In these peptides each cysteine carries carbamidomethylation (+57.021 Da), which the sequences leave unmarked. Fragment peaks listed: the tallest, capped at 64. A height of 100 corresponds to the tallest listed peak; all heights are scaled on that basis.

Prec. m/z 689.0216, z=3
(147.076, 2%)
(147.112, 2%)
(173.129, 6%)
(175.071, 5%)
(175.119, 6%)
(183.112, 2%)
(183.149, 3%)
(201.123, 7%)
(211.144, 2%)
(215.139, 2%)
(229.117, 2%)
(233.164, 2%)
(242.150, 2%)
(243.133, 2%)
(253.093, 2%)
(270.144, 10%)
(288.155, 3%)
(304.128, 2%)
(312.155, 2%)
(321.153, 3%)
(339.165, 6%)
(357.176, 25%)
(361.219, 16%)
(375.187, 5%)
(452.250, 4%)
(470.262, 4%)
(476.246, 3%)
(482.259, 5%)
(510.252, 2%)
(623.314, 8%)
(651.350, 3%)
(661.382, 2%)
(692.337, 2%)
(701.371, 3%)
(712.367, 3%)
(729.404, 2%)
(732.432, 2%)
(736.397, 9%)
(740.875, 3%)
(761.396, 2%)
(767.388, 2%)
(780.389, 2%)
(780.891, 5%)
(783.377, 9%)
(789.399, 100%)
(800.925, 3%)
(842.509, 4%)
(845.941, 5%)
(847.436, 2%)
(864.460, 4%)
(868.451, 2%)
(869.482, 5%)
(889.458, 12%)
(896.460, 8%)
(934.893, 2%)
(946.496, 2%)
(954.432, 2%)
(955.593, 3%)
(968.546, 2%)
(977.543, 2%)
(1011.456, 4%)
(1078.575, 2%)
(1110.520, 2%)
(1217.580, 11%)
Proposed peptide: SSISIPGPPETLQIFDVSR with a sodium ion in place of a proton (+21.982 Da); the site is not settled, 0.90
Protein's organism: Mus musculus
Identified fragments: 175.119 = y1 | 361.219 = y3 | 476.246 = y4 | 623.314 = y5 | 736.397 = y6 | 864.460 = y7 | 977.543 = y8 | 712.367 = y12^2+ | 740.875 = y13^2+ | 789.399 = y14^2+ | 845.941 = y15^2+ | 889.458 = y16^2+ | 175.071 = b2 | 288.155 = b3 | 375.187 = b4 | 847.436 = y7-17 | 780.389 = y14-18^2+ | 780.891 = y14-17^2+ | 270.144 = b3-18 | 357.176 = b4-18 | 470.262 = b5-18 | 147.076 = a2 | 173.129 = int. SI-28 | 183.112 = int. SI-18 | 183.149 = int. IP-28 | 201.123 = int. SI | 211.144 = int. IP | 215.139 = int. TL | 242.150 = int. LQ

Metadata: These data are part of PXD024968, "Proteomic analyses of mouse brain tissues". The biological source of the sample is Mus musculus. Protease for the digest: trypsin. Mass spectrometer Q Exactive HF, fragmentation HCD.